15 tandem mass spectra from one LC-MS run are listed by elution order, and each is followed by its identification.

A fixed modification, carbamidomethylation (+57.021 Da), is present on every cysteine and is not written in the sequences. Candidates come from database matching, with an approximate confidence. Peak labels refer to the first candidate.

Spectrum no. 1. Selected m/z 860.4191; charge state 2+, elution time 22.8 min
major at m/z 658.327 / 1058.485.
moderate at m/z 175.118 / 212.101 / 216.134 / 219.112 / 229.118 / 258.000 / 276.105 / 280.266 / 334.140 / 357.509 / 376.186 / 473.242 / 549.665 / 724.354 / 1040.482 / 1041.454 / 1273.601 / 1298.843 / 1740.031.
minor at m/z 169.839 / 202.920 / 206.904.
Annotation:
175.118  y1 +R
473.242  y4 +PNS
658.327  y6 +AN
1058.485  y10
1273.601  y12 +SK
229.118  b2 +LD
376.186  b3 +F
1040.482  y10-18
1041.454  y10-17
212.101  internal-NP
216.134  internal-SK
219.112  internal-FA
334.140  internal-DFA
First choice: LDFASKPSTDANPNSR (probable)
Modifications: none | Chemical formula: C72H114N22O27 | Backbone bonds with an ion: 7 of 15 | Protein match: Nuclear localization sequence-binding protein (MMYC01_202858, A0A175WAX0) | Neutral mass: 1718.824 Da

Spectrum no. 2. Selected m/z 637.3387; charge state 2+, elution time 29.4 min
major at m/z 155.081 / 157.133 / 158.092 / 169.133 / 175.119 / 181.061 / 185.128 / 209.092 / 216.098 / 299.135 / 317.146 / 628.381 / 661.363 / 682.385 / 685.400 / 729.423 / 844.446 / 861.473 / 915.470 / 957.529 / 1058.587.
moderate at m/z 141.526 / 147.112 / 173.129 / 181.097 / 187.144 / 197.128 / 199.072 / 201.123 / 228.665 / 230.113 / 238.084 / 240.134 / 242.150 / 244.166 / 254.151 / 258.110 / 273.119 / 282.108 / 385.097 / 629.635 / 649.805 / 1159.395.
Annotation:
175.119  y1 +R
628.381  y6
729.423  y7 +T
844.446  y8 +D
957.529  y9 +I
1058.587  y10 +T
216.098  b2 +SQ
317.146  b3 +T
158.092  y1-17
199.072  b2-17
299.135  b3-18
155.081  internal-PG
173.129  internal-IS-28
201.123  internal-IS
230.113  internal-QT
254.151  internal-PGV
First choice: SQTIDTPGVISR (secure)
Modifications: none | Chemical formula: C53H92N16O20 | Backbone bonds with an ion: 6 of 11 | Protein match: Transcriptional regulatory protein SIN3 (MMYC01_206665, A0A175VWN3) | Neutral mass: 1272.663 Da

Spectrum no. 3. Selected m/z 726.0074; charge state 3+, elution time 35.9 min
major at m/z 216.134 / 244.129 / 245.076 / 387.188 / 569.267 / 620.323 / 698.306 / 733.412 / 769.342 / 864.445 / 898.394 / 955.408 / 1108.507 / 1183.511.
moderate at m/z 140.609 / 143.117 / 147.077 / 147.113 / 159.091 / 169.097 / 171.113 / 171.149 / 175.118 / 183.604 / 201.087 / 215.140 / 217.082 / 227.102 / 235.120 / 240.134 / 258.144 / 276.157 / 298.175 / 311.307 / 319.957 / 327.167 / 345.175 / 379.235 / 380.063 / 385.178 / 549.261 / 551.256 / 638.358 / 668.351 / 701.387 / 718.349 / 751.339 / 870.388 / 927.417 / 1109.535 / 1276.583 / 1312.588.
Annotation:
147.113  y1 +K
276.157  y2 +E
620.323  y5 +SKE
733.412  y6 +I
864.445  y7 +M
1108.507  y9 +DE
569.267  b5
698.306  b6 +E
769.342  b7 +A
385.178  b7(2+)
898.394  b8 +E
955.408  b9 +G
1183.511  b11 +LD
1312.588  b12 +E
258.144  y2-18
387.188  y3-18
551.256  b5-18
751.339  b7-18
870.388  a8
927.417  a9
143.117  internal-GL-28
169.097  internal-PA
171.113  internal-GL
201.087  internal-AE
216.134  internal-SK
217.082  internal-ED-28
245.076  internal-ED
327.167  internal-SKE-18
345.175  internal-SKE
First choice: RPAEDEAEGLDEMISKEEK (secure)
Modifications: none | Chemical formula: C89H146N24O37S | Backbone bonds with an ion: 12 of 18 | Protein match: peptidylprolyl isomerase (MMYC01_204317, A0A175W8W5) | Neutral mass: 2175.000 Da

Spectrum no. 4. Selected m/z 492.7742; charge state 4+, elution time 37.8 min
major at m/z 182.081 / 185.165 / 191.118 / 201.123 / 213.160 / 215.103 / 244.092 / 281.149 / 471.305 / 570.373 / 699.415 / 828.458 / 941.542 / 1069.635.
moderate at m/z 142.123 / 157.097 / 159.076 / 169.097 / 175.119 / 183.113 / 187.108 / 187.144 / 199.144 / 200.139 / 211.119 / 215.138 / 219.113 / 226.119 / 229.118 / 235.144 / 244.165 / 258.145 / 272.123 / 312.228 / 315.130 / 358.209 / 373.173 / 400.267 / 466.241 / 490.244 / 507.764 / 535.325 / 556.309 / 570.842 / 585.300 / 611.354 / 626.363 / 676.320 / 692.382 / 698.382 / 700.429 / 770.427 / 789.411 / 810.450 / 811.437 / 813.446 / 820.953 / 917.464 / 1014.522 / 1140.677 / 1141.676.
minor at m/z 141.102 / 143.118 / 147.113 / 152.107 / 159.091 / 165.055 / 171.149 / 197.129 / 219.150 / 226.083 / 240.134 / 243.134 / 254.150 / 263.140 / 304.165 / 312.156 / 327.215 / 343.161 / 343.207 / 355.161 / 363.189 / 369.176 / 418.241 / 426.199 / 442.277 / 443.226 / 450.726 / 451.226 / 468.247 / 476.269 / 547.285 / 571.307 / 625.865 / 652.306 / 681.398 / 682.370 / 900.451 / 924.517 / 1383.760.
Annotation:
147.113  y1 +K
244.165  y2 +P
400.267  y3 +R
471.305  y4 +A
570.373  y5 +V
699.415  y6 +E
828.458  y7 +E
941.542  y8 +I
1069.635  y9 +K
535.325  y9(2+)
1140.677  y10 +A
570.842  y10(2+)
1383.760  y12 +DQ
692.382  y12(2+)
770.427  y14(2+) +GV
820.953  y15(2+) +T
215.103  b2 +VD
681.398  y6-18
810.450  y7-18
811.437  y7-17
924.517  y8-17
625.865  y11-18(2+)
626.363  y11-17(2+)
468.247  b5-18
187.108  a2
240.134  internal-TGV-18
258.145  internal-TGV
272.123  internal-GVD
315.130  internal-DQA
327.215  internal-VAR
343.161  internal-VDQ
373.173  internal-TGVD
443.226  internal-DQAK
1141.676  y10 iso1
First choice: VDLTGVDQAKIEEVARPK (secure)
Modifications: none | Chemical formula: C85H146N24O29 | Backbone bonds with an ion: 14 of 17 | Protein match: 60S ribosomal protein L6 (MMYC01_200531, A0A175WGX5) | Neutral mass: 1967.068 Da

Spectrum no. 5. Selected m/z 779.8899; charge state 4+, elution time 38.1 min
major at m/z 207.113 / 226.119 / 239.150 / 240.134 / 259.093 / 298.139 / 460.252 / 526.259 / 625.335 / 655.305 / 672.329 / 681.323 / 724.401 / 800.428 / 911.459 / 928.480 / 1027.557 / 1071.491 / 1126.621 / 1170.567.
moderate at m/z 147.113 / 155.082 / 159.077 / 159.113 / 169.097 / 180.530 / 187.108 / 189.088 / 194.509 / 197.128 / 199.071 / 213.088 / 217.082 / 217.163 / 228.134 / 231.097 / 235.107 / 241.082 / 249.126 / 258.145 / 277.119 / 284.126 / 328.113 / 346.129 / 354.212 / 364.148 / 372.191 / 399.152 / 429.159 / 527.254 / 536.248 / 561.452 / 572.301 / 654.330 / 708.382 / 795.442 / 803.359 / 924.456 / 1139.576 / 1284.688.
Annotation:
147.113  y1 +K
460.252  y4 +ANQ
672.329  y6 +PD
800.428  y7 +K
928.480  y8 +Q
1027.557  y9 +V
1126.621  y10 +V
1284.688  y12 +SA
924.456  y17(2+)
187.108  b2 +VS
1071.491  b10
536.248  b10(2+)
1170.567  b11 +V
258.145  y2-17
372.191  y3-17
654.330  y6-18
655.305  y6-17
911.459  y8-17
169.097  b2-18
298.139  b3-18
527.254  b10-18(2+)
159.113  a2
159.077  internal-AS
189.088  internal-SE-28
199.071  internal-SE-18
207.113  internal-SF-28
213.088  internal-PD
217.082  internal-SE
226.119  internal-PQ
228.134  internal-VQ
231.097  internal-ET
235.107  internal-SF
241.082  internal-EE-18
259.093  internal-EE
277.119  internal-FE
284.126  internal-PDA
354.212  internal-PQK
364.148  internal-SFE
526.259  internal-PQKGD
First choice: VSEETPQKGDVVASFEESAVVQKPDANQK (probable)
Modifications: none | Chemical formula: C133H214N36O50 | Backbone bonds with an ion: 12 of 28 | Protein match: Lon protease homolog, mitochondrial (PIM1, A0A175W1N7) | Neutral mass: 3115.530 Da

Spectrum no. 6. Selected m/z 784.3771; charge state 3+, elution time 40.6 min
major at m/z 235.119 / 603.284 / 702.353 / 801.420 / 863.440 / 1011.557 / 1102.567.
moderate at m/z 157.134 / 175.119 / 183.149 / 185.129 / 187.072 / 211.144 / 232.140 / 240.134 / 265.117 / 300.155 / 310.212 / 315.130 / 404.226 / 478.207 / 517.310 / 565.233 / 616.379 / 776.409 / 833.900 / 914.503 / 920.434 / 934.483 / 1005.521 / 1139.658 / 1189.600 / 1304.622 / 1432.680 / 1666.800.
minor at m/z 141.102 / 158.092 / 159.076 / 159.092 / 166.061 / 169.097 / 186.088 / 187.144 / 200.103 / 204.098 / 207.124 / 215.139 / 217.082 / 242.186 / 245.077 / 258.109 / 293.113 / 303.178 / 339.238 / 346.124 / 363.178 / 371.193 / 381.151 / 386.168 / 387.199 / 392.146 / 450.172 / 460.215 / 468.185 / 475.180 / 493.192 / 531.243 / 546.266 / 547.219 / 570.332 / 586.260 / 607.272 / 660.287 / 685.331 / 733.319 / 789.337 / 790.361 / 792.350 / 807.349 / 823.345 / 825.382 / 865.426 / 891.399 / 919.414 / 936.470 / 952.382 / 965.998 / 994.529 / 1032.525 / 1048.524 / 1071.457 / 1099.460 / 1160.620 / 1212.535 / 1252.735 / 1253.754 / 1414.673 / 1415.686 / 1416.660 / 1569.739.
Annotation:
175.119  y1 +R
303.178  y2 +Q
404.226  y3 +T
517.310  y4 +L
616.379  y5 +V
776.409  y6 +C
863.440  y7 +S
934.483  y8 +A
1005.521  y9 +A
1102.567  y10 +P
1189.600  y11 +S
1304.622  y12 +D
1432.680  y13 +Q
1569.739  y14 +H
1666.800  y15 +P
833.900  y15(2+)
185.129  b2 +LA
300.155  b3 +D
371.193  b4 +A
685.331  b6 +QW
158.092  y1-17
387.199  y3-17
1414.673  y13-18
825.382  y15-17(2+)
157.134  a2
240.134  internal-PAA
258.109  internal-ADA
315.130  internal-DAQ
363.178  internal-PHQ
381.151  internal-HQD
386.168  internal-ADAQ
468.185  internal-HQDS
478.207  internal-PHQD
565.233  internal-PHQDS
159.092  imm. W
First choice: LADAQWPHQDSPAASCVLTQR (secure)
Modifications: only the fixed ones | Chemical formula: C100H155N31O33S | Backbone bonds with an ion: 18 of 20 | Protein match: G domain-containing protein (MMYC01_201089, A0A175WGE2) | Neutral mass: 2350.109 Da

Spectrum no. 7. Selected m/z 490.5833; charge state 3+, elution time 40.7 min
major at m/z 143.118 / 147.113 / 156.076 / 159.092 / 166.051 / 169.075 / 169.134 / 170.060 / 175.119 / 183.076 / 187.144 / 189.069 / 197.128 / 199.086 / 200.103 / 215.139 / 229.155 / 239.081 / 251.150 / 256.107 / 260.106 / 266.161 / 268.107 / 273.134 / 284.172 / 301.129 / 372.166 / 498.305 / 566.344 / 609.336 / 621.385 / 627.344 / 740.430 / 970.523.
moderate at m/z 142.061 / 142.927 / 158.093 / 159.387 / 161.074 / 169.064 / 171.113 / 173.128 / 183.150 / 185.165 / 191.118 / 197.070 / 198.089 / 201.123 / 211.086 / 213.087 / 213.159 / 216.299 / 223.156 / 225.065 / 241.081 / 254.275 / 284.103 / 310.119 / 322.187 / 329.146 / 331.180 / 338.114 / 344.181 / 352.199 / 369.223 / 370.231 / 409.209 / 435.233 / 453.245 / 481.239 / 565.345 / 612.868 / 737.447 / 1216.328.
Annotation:
147.113  y1 +K
284.172  y2 +H
498.305  y4 +TL
627.344  y5 +E
740.430  y6 +I
970.523  y8 +ET
301.129  b2 +NW
372.166  b3 +A
266.161  y2-18
609.336  y5-18
284.103  b2-17
273.134  a2
329.146  internal-AQE
344.181  internal-ETI
352.199  internal-TLH
481.239  internal-ETLH
159.092  imm. W
First choice: NWAQETIETLHK (secure)
Modifications: none | Chemical formula: C65H100N18O21 | Backbone bonds with an ion: 8 of 11 | Protein match: 3-hydroxyisobutyryl-CoA hydrolase (MMYC01_204207, A0A175W349) | Neutral mass: 1468.728 Da

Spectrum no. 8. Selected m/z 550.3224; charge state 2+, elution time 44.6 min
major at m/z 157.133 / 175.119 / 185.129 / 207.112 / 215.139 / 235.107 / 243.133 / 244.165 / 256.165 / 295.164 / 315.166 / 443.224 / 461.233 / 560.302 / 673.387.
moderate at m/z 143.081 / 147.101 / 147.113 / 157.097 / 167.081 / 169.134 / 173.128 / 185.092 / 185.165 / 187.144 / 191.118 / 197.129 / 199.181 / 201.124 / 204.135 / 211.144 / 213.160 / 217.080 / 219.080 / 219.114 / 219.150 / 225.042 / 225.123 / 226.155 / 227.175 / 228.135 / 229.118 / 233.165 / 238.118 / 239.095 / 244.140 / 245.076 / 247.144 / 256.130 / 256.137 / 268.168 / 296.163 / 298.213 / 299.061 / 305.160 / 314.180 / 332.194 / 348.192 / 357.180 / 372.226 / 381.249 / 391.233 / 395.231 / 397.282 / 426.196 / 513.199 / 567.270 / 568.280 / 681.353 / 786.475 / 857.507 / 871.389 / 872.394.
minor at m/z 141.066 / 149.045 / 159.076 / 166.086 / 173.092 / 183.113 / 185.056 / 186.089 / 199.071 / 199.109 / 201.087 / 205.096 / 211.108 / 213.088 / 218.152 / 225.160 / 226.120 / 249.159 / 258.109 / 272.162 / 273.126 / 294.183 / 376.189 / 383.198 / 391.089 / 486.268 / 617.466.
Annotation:
147.113  y1 +K
204.135  y2 +G
332.194  y3 +Q
461.233  y4 +E
560.302  y5 +V
673.387  y6 +L
786.475  y7 +L
857.507  y8 +A
243.133  b2 +EL
314.180  y3-18
315.166  y3-17
443.224  y4-18
225.123  b2-18
296.163  b3-18
215.139  a2
298.213  internal-LAL
397.282  internal-ALLV
First choice: ELALLVEQGK (secure)
Modifications: none | Chemical formula: C49H86N12O16 | Backbone bonds with an ion: 8 of 9 | Protein match: Presequence protease, mitochondrial (MMYC01_205853, A0A175W4L1) | Neutral mass: 1098.630 Da

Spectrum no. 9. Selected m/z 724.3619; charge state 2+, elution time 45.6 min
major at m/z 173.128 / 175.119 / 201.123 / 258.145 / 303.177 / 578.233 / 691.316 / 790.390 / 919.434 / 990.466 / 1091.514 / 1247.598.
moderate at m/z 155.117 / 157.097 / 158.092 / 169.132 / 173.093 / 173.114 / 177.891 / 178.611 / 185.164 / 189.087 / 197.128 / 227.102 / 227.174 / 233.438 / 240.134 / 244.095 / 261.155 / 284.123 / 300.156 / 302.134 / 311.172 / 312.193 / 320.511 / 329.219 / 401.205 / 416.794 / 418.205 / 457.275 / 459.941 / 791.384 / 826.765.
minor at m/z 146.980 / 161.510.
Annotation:
175.119  y1 +R
303.177  y3 +AG
418.205  y4 +D
578.233  y5 +C
691.316  y6 +I
790.390  y7 +V
919.434  y8 +E
990.466  y9 +A
1091.514  y10 +T
1247.598  y12 +GV
201.123  b2 +SL
258.145  b3 +G
158.092  y1-17
240.134  b3-18
173.128  a2
157.097  internal-GV
173.093  internal-TA
244.095  internal-DAG
284.123  internal-TAE-18
300.156  internal-AEV
302.134  internal-TAE
401.205  internal-VTAE
First choice: SLGVTAEVICDAGR (secure)
Modifications: only the fixed ones | Chemical formula: C59H102N18O22S | Backbone bonds with an ion: 11 of 13 | Protein match: peptidyl-tRNA hydrolase (MMYC01_202115, A0A175WAE9) | Neutral mass: 1446.709 Da

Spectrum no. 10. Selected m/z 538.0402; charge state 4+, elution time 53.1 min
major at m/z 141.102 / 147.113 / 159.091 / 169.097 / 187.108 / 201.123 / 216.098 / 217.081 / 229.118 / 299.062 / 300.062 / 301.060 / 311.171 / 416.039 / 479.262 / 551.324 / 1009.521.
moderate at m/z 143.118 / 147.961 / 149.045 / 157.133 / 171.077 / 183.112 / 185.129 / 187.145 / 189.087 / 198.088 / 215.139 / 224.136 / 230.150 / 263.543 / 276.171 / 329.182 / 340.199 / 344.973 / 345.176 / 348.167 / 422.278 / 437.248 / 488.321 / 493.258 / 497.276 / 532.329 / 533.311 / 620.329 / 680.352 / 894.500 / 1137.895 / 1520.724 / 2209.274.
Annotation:
147.113  y1 +K
422.278  y3 +FK
551.324  y4 +E
680.352  y5 +E
894.500  y7 +TL
1009.521  y8 +D
216.098  b2 +QS
329.182  b3 +L
497.276  b5 +PA
533.311  y4-18
198.088  b2-18
311.171  b3-18
479.262  b5-18
345.176  internal-TKD
First choice: QSLPAVSEVTKDTLEEFKK (secure)
Modifications: none | Chemical formula: C95H157N23O33 | Backbone bonds with an ion: 9 of 18 | Protein match: Protein disulfide-isomerase (MMYC01_208773, A0A175VSH5) | Neutral mass: 2148.132 Da

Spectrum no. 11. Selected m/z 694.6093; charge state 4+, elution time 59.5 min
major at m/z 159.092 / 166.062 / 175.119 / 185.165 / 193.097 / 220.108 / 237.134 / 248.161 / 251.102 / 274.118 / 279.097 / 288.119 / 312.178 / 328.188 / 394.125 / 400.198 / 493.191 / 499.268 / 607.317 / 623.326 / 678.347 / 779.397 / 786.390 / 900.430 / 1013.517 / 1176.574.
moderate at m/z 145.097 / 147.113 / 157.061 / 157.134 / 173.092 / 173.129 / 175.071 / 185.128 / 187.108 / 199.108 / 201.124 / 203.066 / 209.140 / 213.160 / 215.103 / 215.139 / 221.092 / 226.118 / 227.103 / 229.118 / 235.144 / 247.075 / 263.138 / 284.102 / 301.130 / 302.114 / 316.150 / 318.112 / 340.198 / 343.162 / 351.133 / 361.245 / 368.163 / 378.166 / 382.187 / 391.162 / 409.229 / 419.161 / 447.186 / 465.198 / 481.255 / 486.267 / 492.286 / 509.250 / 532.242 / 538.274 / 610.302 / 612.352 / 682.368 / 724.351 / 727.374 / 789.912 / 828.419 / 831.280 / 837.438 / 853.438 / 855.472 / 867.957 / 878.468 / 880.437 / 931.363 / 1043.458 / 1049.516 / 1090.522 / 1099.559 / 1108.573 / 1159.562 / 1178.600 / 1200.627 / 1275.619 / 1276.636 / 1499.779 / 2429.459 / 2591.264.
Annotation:
147.113  y1 +K
248.161  y2 +T
361.245  y3 +I
492.286  y4 +M
607.317  y5 +D
678.347  y6 +A
779.397  y7 +T
878.468  y8 +V
828.419  y16(2+)
237.134  b2 +VH
400.198  b3 +Y
499.268  b4 +V
612.352  b5 +L
727.374  b6 +D
855.472  b7 +K
682.368  b12(2+)
789.912  b15(2+) +TGG
867.957  b17(2+) +VG
382.187  b3-18
481.255  b4-18
209.140  a2
226.118  internal-PAG
288.119  internal-TAD
318.112  internal-ADM
328.188  internal-VLD
419.161  internal-TADM
509.250  internal-PPAGW
610.302  internal-PPAGWT
159.092  imm. W
First choice: VHYVLDKPPAGWTGGVGYVTADMITK (secure)
Modifications: none | Chemical formula: C128H195N31O36S | Backbone bonds with an ion: 18 of 25 | Protein match: NADH-cytochrome b5 reductase (MMYC01_205083, A0A175W3S3) | Neutral mass: 2774.408 Da

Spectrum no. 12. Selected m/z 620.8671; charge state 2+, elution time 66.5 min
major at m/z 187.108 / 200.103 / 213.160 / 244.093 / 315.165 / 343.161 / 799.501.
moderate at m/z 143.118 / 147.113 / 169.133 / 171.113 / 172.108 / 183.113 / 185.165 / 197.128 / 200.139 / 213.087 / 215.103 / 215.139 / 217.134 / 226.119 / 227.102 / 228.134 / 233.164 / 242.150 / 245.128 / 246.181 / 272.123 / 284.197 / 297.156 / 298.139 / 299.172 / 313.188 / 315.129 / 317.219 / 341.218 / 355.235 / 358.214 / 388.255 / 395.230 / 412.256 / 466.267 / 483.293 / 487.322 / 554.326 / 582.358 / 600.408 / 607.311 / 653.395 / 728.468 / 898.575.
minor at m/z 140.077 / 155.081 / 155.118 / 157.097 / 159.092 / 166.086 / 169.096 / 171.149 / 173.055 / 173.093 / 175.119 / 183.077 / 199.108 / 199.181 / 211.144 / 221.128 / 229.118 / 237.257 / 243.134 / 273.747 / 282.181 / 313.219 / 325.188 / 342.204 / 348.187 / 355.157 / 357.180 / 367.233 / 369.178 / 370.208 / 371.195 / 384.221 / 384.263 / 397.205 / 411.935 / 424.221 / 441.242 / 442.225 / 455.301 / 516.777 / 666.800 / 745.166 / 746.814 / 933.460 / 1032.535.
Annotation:
147.113  y1 +K
246.181  y2 +V
317.219  y3 +A
388.255  y4 +A
487.322  y5 +V
600.408  y6 +I
728.468  y7 +Q
799.501  y8 +A
898.575  y9 +V
244.093  b3 +AGD
343.161  b4 +V
442.225  b5 +V
424.221  b5-18
315.165  a4
242.150  internal-VAA
272.123  internal-GDV
284.197  internal-IVA
299.172  internal-VAQ
313.188  internal-AQI
341.218  internal-QIV
355.235  internal-IVAA
371.195  internal-GDVV
412.256  internal-VAQI
First choice: AGDVVAQIVAAVK (secure)
Modifications: none | Chemical formula: C55H97N15O17 | Backbone bonds with an ion: 10 of 12 | Protein match: Zinc-binding alcohol dehydrogenase domain-containing protein cipB (MMYC01_209182, A0A175VQN4) | Neutral mass: 1239.720 Da

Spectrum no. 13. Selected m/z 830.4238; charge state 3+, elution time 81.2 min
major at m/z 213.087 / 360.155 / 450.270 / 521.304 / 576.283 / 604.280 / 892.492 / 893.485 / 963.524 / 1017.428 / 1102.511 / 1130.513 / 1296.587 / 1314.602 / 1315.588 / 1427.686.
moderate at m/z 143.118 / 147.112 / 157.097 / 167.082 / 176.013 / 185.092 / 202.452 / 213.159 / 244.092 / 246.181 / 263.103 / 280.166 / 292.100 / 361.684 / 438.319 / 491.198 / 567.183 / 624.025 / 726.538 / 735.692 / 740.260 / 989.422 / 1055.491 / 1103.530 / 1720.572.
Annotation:
147.112  y1 +K
246.181  y2 +V
450.270  y4 +GF
521.304  y5 +A
892.492  y9
963.524  y10 +A
1017.428  b9
1130.513  b10 +L
1314.602  b12 +PS
1427.686  b13 +L
1296.587  b12-18
1102.511  a10
157.097  internal-PS-28
167.082  internal-PS-18
185.092  internal-PS
213.159  internal-LV
244.092  internal-ADG
First choice: (pyro)-QYVDRADGELPSLVAGSNIAGFVK (probable)
Modifications: cyclisation to pyroglutamate on the N-terminus | Chemical formula: C111H173N29O36 | Backbone bonds with an ion: 10 of 23 | Protein match: Glutamate dehydrogenase (MMYC01_205744, A0A175W1X3) | Neutral mass: 2488.250 Da

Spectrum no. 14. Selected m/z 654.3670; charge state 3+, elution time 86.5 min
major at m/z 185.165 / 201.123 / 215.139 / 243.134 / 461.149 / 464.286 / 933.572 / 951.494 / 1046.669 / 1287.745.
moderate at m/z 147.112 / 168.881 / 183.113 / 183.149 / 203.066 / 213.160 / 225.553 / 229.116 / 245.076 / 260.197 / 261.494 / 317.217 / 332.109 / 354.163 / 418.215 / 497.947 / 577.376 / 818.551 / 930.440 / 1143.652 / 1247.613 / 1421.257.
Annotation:
147.112  y1 +K
260.197  y2 +L
317.217  y3 +G
464.286  y4 +F
577.376  y5 +I
818.551  y7 +KI
933.572  y8 +D
1046.669  y9 +L
243.134  b2 +LE
215.139  a2
183.113  internal-LS-18
185.165  internal-VL-28
201.123  internal-LS
203.066  internal-SD
213.160  internal-VL
245.076  internal-DE
332.109  internal-SDE
461.149  internal-SDEE
First choice: LEVLSDEELDKIIFGLK (secure)
Modifications: none | Chemical formula: C90H149N19O29 | Backbone bonds with an ion: 9 of 16 | Neutral mass: 1960.079 Da

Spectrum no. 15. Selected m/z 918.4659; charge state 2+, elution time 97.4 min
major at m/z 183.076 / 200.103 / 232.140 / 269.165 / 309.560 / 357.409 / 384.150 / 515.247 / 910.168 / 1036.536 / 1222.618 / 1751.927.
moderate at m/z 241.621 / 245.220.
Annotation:
232.140  y2 +GR
1036.536  y9
1222.618  y10 +W
200.103  b2 +AQ
515.247  b5 +SDL
183.076  b2-17
384.150  b4-18
First choice: AQSDLVWYIINSVDGR (probable)
Modifications: none | Chemical formula: C82H126N22O26 | Backbone bonds with an ion: 5 of 15 | Protein match: Methionine synthase reductase (MMYC01_206904, A0A175W1Q8) | Neutral mass: 1834.917 Da

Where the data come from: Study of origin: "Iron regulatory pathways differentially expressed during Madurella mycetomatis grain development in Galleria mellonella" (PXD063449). Sample species: Madurella mycetomatis. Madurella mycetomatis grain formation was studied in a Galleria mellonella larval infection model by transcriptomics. Conditions of this sample: strain: MM55; material: mycelia; treatment: iron limitation; time: 7 days; medium: iron-deplete yeast nitrogen base with glucose and glutamine, pH 6.5; extract: SDS lysate, FASP tryptic digest. Protease used: trypsin. MS instrument: Q Exactive | fragmentation: HCD.